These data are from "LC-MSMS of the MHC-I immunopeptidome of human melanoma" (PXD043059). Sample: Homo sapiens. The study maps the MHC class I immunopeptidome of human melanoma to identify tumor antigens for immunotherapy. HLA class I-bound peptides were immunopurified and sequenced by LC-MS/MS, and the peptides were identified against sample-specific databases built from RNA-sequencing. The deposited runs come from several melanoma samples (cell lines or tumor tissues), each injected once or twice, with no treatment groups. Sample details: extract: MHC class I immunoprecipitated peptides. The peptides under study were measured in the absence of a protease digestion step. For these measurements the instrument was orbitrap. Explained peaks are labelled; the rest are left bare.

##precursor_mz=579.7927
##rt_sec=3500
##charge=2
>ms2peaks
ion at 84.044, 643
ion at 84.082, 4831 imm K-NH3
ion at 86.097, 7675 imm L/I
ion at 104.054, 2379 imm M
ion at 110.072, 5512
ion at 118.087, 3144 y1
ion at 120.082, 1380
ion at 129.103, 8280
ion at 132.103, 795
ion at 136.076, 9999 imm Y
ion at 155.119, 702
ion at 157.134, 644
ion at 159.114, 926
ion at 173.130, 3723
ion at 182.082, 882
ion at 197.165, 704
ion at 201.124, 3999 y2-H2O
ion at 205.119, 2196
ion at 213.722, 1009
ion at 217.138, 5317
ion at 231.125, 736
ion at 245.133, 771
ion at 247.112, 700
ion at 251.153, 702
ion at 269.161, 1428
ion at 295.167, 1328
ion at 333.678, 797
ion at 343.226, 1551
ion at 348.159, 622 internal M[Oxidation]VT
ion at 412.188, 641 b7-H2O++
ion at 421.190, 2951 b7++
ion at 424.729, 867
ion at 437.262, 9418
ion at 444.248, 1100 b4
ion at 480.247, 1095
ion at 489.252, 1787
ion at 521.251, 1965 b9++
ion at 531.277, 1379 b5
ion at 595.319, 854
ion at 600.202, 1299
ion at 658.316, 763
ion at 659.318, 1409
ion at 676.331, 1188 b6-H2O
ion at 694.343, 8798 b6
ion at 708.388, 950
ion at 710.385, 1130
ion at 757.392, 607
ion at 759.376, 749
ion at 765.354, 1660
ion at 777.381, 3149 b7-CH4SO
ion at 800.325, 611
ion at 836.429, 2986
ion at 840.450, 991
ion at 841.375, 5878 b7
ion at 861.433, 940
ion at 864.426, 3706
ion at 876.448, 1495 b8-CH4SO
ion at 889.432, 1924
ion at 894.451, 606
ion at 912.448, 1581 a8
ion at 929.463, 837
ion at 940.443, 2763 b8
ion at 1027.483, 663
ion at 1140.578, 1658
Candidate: KLSDSYM[Oxidation]VTV (99%)
Elemental formula: C50H83N11O18S | Monoisotopic mass: 1157.5638 Da | Error: +6.1 ppm | Bonds covered: 6 of 9 | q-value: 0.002 | Protein's organism: Homo sapiens | Residues the ladder does not order: K1-D4